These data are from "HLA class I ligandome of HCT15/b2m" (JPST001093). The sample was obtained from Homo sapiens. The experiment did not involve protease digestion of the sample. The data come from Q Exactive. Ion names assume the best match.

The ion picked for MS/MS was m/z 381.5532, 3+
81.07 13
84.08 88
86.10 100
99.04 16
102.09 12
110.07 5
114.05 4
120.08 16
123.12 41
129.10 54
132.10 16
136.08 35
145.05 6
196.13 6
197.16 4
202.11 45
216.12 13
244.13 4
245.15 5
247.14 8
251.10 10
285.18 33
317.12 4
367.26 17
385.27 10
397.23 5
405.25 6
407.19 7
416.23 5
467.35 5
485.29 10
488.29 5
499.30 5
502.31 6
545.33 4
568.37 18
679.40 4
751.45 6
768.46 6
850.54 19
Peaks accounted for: {"y1": 132.10, "b3": 405.25, "b4-H2O": 488.29, "b7-NH3++": 416.23, "int(KDY)": 407.19, "imm K-NH3": 84.08, "imm L/I": 86.10, "imm Y": 136.08}
Matches:
#1 KYLTVKDYL: highly likely
Modified residues: none | Explained intensity: 38% | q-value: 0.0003 | Taxon: Homo sapiens | Measured neutral mass: 1141.638 Da